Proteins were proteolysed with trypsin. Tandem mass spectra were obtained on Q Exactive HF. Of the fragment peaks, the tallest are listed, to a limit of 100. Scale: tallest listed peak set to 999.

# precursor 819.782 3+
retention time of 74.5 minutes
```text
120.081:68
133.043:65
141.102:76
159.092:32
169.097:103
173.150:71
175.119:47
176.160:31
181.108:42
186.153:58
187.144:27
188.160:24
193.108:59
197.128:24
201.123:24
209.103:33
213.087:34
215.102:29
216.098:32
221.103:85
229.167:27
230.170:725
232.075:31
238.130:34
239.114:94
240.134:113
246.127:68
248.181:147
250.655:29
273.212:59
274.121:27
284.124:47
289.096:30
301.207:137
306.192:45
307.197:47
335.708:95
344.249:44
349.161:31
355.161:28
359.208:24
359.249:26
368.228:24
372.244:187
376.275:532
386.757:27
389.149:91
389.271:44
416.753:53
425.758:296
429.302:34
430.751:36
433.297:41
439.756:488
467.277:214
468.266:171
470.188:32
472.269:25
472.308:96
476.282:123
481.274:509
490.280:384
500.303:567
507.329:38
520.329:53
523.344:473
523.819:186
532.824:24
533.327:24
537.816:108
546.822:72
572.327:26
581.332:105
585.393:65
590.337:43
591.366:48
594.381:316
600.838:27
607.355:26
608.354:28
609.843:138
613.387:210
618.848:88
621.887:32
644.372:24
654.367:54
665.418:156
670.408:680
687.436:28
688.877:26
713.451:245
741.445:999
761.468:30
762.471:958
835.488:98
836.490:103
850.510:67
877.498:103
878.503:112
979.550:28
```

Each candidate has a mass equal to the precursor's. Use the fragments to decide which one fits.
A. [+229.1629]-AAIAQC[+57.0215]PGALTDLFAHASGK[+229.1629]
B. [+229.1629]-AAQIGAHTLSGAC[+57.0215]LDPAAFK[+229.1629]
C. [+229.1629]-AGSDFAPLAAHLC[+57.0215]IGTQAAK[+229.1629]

Choice B ([+229.1629]-AAQIGAHTLSGAC[+57.0215]LDPAAFK[+229.1629]). b and y ions matched in the spectrum: 6 for A, 20 for B and 2 for C.

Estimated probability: 99%
Peak annotations: 120.081 -> imm F; 133.043 -> imm C(cam); 141.102 -> int. PA-28; 169.097 -> int. PA; 181.108 -> int. AH-28; 201.123 -> int. LS; 209.103 -> int. AH; 213.087 -> int. DP; 216.098 -> int. SGA; 221.103 -> int. HT-18; 230.170 -> tag ion; 232.075 -> int. AC[+57.0215]; 239.114 -> int. HT; 240.134 -> int. PAA; 246.127 -> int. C[+57.0215]L-28; 273.212 -> a1; 274.121 -> int. C[+57.0215]L; 284.124 -> int. DPA; 289.096 -> int. GAC[+57.0215]; 301.207 -> b1; 344.249 -> a2; 355.161 -> int. DPAA; 359.249 -> y1-17; 372.244 -> b2; 376.275 -> y1; 389.149 -> int. C[+57.0215]LD; 430.751 -> b7-18(2+); 439.756 -> b7(2+); 472.308 -> a3; 481.274 -> b8-18(2+); 490.280 -> b8(2+); 500.303 -> b3; 523.344 -> y2; 537.816 -> b9-18(2+); 546.822 -> b9(2+); 581.332 -> b10-18(2+); 585.393 -> a4; 590.337 -> b10(2+); 594.381 -> y3; 609.843 -> b11-18(2+); 613.387 -> b4; 618.848 -> b11(2+); 654.367 -> b12(2+); 665.418 -> y4; 670.408 -> b5; 713.451 -> a6; 741.445 -> b6; 762.471 -> y5; 850.510 -> a7; 877.498 -> y6; 878.503 -> b7; 979.550 -> b8